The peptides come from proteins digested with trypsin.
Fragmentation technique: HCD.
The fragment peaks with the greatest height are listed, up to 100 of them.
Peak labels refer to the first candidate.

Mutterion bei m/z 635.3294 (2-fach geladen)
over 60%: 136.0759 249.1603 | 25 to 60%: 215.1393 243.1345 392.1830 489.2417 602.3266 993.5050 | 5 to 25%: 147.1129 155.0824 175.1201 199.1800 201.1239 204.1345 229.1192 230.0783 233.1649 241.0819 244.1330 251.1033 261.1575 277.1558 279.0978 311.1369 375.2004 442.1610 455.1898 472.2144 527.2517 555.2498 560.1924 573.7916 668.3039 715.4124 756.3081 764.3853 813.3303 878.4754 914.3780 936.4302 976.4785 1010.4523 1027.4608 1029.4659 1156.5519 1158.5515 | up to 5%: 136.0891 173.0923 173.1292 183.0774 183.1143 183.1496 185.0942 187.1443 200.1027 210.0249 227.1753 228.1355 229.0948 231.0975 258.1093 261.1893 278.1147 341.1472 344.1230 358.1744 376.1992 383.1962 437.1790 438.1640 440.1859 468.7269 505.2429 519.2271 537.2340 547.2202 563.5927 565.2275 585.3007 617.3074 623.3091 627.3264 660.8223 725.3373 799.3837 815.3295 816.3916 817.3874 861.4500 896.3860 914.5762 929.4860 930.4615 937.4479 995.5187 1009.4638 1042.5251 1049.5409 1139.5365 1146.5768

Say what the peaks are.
{"imm. Y": 136.08, "y1+": 147.11, "internal LI-CO": 199.18, "internal LI": 227.18, "internal IN": 228.14, "internal NN": 229.09, "y2-NH3+": 244.13, "a2+": 249.16, "internal YD-CO": 251.10, "y2+": 261.16, "b2+": 277.16, "internal YD": 279.10, "y3-NH3+": 358.17, "y3+": 375.20, "b3+": 392.18, "internal YDY": 442.16, "y4-NH3+": 472.21, "y4+": 489.24, "a4+": 527.25, "b4-H2O+": 537.23, "b4+": 555.25, "y5-NH3+": 585.30, "y5+": 602.33, "y6+": 715.41, "y7-NH3+": 861.45, "y7+": 878.48, "y8-NH3+": 976.48, "y8+": 993.51, "y9-NH3+": 1139.54}

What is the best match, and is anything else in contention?
IYDYLINNNK
How sure: very strong
Further peaks fit a co-eluting peptide: EAQEESSPIGDHGTFFR, charge 3, m/z 636.29; its peaks: y1+ 175.12, y5+ 627.33, y6+ 764.39, y8+ 936.43, y10+ 1146.58